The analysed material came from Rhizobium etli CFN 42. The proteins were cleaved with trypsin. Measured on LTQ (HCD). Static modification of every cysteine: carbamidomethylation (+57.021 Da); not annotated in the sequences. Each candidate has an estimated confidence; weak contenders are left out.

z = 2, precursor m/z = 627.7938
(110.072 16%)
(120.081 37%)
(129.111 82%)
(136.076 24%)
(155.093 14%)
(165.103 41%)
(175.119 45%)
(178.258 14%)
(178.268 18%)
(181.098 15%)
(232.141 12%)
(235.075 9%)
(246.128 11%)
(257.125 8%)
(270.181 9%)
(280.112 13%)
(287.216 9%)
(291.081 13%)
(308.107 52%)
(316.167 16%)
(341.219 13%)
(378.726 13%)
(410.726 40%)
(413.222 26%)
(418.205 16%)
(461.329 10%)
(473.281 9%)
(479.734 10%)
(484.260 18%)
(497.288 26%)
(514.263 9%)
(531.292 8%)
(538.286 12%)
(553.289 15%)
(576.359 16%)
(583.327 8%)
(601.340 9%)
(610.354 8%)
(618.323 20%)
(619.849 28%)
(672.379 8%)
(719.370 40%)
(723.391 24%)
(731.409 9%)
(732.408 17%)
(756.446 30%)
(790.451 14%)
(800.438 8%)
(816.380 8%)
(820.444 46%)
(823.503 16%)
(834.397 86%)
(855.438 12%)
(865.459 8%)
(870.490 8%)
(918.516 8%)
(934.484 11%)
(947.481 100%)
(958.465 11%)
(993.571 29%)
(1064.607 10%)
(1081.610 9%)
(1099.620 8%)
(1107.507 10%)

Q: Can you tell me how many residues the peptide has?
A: 11 amino acid residues.

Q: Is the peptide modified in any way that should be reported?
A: No modifications to list.

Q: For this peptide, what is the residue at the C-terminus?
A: Arginine, symbol R.

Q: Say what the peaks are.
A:
y1 +R	175.12
y2 +G	232.14
y4 +GE	418.21
y5 +L	531.29
y6 +S	618.32
y7 +T	719.37
y8 +D	834.40
y9 +I	947.48
y10 +C	1107.51
b2 +FC	308.11
y5-NH3	514.26
y8-H2O	816.38
a2	280.11
imm(F)	120.08

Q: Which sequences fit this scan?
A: FCIDTSLGEGR
Confidence: 99%

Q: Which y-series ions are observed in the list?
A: y1, y2, y4, y5, y6, y7, y8, y9 and y10.

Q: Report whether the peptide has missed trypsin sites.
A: There are none.

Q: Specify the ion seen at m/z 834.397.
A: mz=834.397; ion=y8; description=the last 8 residues (DTSLGEGR), charge 1+